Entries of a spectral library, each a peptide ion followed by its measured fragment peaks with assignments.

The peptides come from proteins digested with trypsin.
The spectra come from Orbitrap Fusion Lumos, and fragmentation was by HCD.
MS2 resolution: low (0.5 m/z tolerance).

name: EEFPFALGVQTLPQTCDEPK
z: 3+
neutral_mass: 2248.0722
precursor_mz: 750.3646
mz_values: [212.18,213.17,217.23,226.23,230.20,231.16,241.17,244.21,245.19,259.19,316.25,355.29,368.28,375.16,376.13,377.12,386.23,388.27,398.65,399.43,406.25,408.01,429.37,450.55,459.42,460.29,472.48,481.35,486.42,545.29,585.44,604.37,632.35,674.32,675.39,692.39,693.43,703.43,704.38,713.42,721.42,796.48,797.46,814.47,816.49,820.43,834.45,835.47,873.52,891.51,892.46,899.47,917.48,918.45,919.41,990.54,1030.56,1031.55,1058.52,1131.55,1132.53,1201.57,1242.58,1259.59]
intensity_values: [7.7,4.3,5.6,6.4,4.2,7.6,6.5,11.6,6.1,19.8,10.3,5.2,5.0,9.3,7.3,3.8,3.6,3.9,5.3,3.6,5.1,5.1,5.0,4.8,28.5,4.6,4.2,7.6,5.7,4.6,7.2,3.9,6.0,10.5,4.4,10.2,4.4,6.3,3.6,4.3,6.7,7.0,4.6,4.8,3.9,3.8,6.9,3.6,3.8,9.9,4.6,4.5,100.0,51.6,16.1,5.3,7.9,4.5,3.6,12.0,7.9,4.1,5.1,4.9]
assignment: [null,null,null,"y2-H2O",null,"a2","b2-H2O","y2",null,"b2",null,"y3-H2O",null,null,null,null,null,"b3-H2O",null,null,"b3",null,null,null,"y8++",null,null,null,null,null,null,null,"b5-H2O","y6-H2O",null,"y6",null,"b6-H2O","b6-H2O iso1",null,"b6",null,null,null,"b7-H2O","y7","b7","b7 iso1","b8-H2O","b8","b8 iso1","y8-H2O","y8","y8 iso1",null,"b9","y9","y9 iso1",null,"y10","y10 iso1",null,null,"y11"]
Confidence: 99%

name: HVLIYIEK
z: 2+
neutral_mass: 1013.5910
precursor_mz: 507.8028
mz_values: [147.13,149.08,151.04,209.19,210.12,237.13,240.17,244.19,250.14,258.16,276.21,283.07,284.26,285.16,301.12,302.14,303.06,332.20,350.27,385.34,389.31,390.30,403.09,404.09,406.43,407.45,412.12,417.12,418.21,419.07,420.12,421.02,422.02,441.07,463.32,464.19,472.05,475.05,489.21,490.08,491.04,492.12,498.65,499.53,504.46,525.98,552.32,586.99,626.44,627.40,643.62,657.43,665.41,707.49,728.48,739.45,755.72,778.51,779.52,829.48,868.52,877.57,878.57,916.49]
intensity_values: [41.8,13.9,12.3,89.6,11.2,89.5,12.0,10.9,11.8,30.3,30.6,15.2,14.0,15.9,20.6,15.1,10.4,15.6,21.5,18.8,17.7,17.8,31.7,17.0,23.3,17.5,10.9,12.1,15.8,28.4,29.9,73.7,37.3,10.2,24.9,14.9,10.1,19.5,28.3,48.6,19.1,16.0,10.9,10.8,21.4,13.3,17.6,19.9,46.0,13.8,12.0,24.1,12.0,12.1,14.5,20.8,15.6,100.0,40.6,17.8,14.0,35.6,23.1,14.9]
assignment: ["y1",null,null,"a2",null,"b2",null,null,null,"y2-H2O","y2",null,null,null,null,null,null,"b3-H2O","b3",null,"y3",null,null,null,null,null,null,null,null,null,null,null,null,null,"b4",null,null,null,null,null,null,null,null,null,null,null,"y4",null,"b5","b5 iso1",null,null,"y5",null,null,"b6",null,"y6","y6 iso1",null,"b7","y7","y7 iso1",null]
Confidence: 99%

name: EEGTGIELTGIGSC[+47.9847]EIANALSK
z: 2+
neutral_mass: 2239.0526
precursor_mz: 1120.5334
mz_values: [147.38,216.42,234.43,257.42,327.38,347.56,370.51,381.41,399.46,412.49,418.56,419.54,438.46,440.49,456.46,458.52,514.55,515.56,532.58,533.56,541.51,542.52,559.53,569.49,585.55,586.56,587.54,603.59,604.53,680.49,696.48,698.50,699.53,716.63,717.62,794.48,809.50,811.53,829.56,845.62,846.60,894.58,907.52,912.54,930.59,951.53,964.51,969.59,987.58,996.55,1065.57,1082.65,1083.60,1100.65,1101.60,1123.55,1140.59,1141.57,1253.61,1310.69,1311.69,1411.73,1412.73,1524.77]
intensity_values: [5.1,4.5,31.4,4.0,4.8,22.0,4.5,4.0,5.9,7.0,35.5,4.1,10.7,7.9,11.3,5.2,7.3,6.9,59.2,8.9,9.4,4.3,7.5,18.0,4.1,7.7,9.9,100.0,18.8,5.5,6.2,14.3,7.0,55.8,13.4,6.9,5.4,9.9,7.3,13.4,4.3,4.8,4.4,10.7,6.8,4.8,4.2,7.8,7.5,7.3,6.6,9.7,5.9,11.9,5.1,5.2,20.1,8.3,6.0,15.3,7.7,11.5,5.8,4.6]
assignment: ["y1","y2-H2O","y2",null,null,"y3",null,null,"b4-H2O",null,"y4","y4 iso1",null,null,"b5-H2O",null,"y5-H2O",null,"y5","y5 iso1",null,null,"a6","b6-H2O","y6-H2O","y6-NH3","b6","y6","y6 iso1",null,null,"b7-H2O",null,"y7 or b7",null,null,null,"b8-H2O","b8","y8","y8 iso1",null,null,"b9-H2O or y18++","b9",null,null,"b10-H2O","b10","y9","y10-H2O","b11-H2O",null,"b11","b11 iso1",null,"y11","y11 iso1",null,"y13","y13 iso1","y14","y14 iso1","b15"]
Confidence: 90%